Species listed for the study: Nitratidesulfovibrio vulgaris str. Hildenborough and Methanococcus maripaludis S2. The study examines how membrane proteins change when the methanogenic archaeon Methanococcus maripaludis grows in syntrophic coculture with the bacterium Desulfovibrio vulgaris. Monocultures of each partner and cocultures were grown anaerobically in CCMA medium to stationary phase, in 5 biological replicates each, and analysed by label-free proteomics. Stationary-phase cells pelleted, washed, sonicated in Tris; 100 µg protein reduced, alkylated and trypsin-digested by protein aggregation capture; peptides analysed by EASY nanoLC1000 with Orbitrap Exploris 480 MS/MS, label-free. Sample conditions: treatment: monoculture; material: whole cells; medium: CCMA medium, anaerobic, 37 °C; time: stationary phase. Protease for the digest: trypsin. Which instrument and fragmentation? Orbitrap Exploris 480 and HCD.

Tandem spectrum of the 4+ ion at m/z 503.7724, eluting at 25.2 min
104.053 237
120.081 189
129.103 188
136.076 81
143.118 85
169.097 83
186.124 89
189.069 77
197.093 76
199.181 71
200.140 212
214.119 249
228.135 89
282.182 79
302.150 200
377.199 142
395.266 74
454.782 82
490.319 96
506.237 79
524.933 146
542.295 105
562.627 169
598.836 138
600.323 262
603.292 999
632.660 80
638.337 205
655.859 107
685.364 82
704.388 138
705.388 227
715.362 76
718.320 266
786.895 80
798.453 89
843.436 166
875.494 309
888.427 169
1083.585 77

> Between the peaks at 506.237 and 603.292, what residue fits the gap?
The gap equals 97.055 and corresponds to proline (P), which has a residue mass of 97.053.

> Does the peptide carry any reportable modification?
The answer is no.

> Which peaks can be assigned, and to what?
377.20,y3 +AMR
506.24,y4 +E
603.29,y5 +P
302.15,y5++
718.32,y6 +D
888.43,y8 +GI
786.90,y14++
524.93,y14+++
843.44,y15++ +I
562.63,y15+++
600.32,y16+++ +I
638.34,y17+++ +N
214.12,b2 +VN
705.39,b13++
197.09,b2-NH3
186.12,a2
200.14,int. NI-CO
228.14,int. NI
104.05,M immonium

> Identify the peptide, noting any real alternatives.
  VNIIIRDDGKGIDPEAMR, 0.99

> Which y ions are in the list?
y3, y4, y5, y6, y8, y14, y15, y16 and y17.

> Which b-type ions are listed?
b2 and b13.

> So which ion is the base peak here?
The peak at m/z 603.292 is assigned to y5, which represents the last 5 residues (PEAMR), charge 1+.